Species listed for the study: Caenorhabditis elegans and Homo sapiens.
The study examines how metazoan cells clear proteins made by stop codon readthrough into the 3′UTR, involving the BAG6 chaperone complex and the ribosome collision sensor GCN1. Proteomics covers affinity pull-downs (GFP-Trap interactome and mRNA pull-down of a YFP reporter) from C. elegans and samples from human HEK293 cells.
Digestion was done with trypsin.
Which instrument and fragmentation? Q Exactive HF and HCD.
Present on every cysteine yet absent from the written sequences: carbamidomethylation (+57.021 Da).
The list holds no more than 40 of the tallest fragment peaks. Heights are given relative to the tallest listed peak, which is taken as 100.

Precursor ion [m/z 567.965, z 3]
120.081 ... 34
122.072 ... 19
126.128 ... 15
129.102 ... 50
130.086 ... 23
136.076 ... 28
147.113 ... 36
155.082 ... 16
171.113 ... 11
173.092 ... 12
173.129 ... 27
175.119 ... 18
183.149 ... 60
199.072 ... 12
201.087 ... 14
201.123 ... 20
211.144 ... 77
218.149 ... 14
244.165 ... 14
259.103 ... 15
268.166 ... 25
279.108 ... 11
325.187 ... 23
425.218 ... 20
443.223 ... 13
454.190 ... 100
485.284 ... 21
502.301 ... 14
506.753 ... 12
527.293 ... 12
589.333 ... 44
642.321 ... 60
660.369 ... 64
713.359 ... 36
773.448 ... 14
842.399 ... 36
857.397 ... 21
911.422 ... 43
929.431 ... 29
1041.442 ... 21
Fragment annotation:
y1 +K 147.113
y2 +A 218.149
y5 +GNL 502.301
y6 +S 589.333
y7 +A 660.369
y8 +L 773.448
b4 527.293
b5 +D 642.321
b6 +A 713.359
b7 +E 842.399
b8 +S 929.431
y1-H2O 129.102
y1-NH3 130.086
y2-NH3 201.123
b8-H2O 911.422
internal-SGN 259.103
What it could be:
* RQIEDAESLASGNLAK - 99%
PTMs: none | Calculated mass: 1700.8693 Da | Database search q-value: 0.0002 | Species: Caenorhabditis elegans | Observed mass: 1700.873 Da | Stretches of unproven order: R1-E4, G12-L14